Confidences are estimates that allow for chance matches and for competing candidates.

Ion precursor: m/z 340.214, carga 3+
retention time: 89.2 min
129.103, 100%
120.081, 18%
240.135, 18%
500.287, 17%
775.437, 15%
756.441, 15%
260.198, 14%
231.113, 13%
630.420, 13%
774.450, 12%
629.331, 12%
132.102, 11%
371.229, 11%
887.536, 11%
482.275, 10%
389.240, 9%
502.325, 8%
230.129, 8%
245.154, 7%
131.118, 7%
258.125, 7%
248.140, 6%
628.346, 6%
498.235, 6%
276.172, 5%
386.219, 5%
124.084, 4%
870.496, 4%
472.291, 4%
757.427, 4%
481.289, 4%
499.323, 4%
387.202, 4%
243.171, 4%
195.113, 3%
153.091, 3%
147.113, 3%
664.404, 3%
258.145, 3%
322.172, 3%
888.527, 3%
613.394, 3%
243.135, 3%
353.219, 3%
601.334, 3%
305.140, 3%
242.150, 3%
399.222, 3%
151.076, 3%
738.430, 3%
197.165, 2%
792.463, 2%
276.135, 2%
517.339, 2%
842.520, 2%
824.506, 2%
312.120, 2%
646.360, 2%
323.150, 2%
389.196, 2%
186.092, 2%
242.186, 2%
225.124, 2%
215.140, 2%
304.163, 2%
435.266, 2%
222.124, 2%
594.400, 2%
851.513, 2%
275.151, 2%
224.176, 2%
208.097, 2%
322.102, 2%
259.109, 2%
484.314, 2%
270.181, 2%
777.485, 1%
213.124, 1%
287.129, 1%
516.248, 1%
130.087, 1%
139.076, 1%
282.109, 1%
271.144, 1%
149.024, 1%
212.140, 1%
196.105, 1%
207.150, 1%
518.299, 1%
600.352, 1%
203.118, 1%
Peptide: IQFKLEKI
ID confidence: moderate, 75%
Runners-up: QLFKEKIL [very weak, 25%]
Precursor neutral mass: 1017.620 Da
Peak annotations under the best match:
ion	m/z
immonium F	120.081
y1+	132.102
b2-NH3+	225.124
b2+	242.150
y2-H2O+	242.186
y2-NH3+	243.171
y2+	260.198
y3-H2O+	371.229
y3+	389.240
b7-H2O++	435.266
y4-H2O+	484.314
internal-KLEK	499.323
b4-NH3+	500.287
y4+	502.325
internal-FKLE	518.299
y5-NH3+	613.394
y5+	630.420
y6+	777.485
b7+	887.536
y7-NH3+	888.527

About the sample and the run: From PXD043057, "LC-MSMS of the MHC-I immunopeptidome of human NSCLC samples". In terms of species, the sample is from Homo sapiens. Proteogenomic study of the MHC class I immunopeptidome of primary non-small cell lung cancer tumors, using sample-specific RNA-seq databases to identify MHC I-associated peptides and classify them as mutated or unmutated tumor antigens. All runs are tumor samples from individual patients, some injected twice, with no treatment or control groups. Protease: none. Which instrument? orbitrap.